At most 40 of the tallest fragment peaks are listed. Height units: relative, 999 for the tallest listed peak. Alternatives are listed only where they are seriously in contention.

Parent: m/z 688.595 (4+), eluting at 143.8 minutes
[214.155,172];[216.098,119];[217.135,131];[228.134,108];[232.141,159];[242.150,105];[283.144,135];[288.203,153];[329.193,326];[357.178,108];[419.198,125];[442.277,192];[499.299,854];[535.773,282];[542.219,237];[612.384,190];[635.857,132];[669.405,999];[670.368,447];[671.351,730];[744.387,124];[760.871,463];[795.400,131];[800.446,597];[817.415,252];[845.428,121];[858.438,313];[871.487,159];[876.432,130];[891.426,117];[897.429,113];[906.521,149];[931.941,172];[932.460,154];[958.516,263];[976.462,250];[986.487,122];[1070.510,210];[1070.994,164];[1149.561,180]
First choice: KGLAASSQNEYKENLC(cam)SAMGIGIGPR
Probability: 90%
Molecular formula: C115H191N35O39S2
Theoretical neutral mass: 2750.3480 Da
Precursor neutral mass: 2750.351 Da
Order taken from the database: K1-E10, K12-N14, G24-R26
Ion assignments: int SQ at 216.10, int NL at 228.13, int GLA at 242.15, y3 at 329.19, int ENL at 357.18, y4 at 442.28, y5 at 499.30, y6 at 612.38, y7 at 669.41, b14^2 at 760.87, y8 at 800.45, b15^2 at 817.42, y9 at 871.49, b16^2 at 897.43, b17-H2O^2 at 931.94, y10 at 958.52, b18^2 at 976.46, b10 at 986.49, b11 at 1149.56

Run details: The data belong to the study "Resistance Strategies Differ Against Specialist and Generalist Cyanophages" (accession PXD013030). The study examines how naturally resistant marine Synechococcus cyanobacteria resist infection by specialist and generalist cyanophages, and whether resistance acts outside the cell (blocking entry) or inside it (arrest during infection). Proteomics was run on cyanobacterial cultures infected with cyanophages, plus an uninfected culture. Proteins were subjected to digestion with trypsin. MS instrument: Q Exactive | fragmentation: HCD.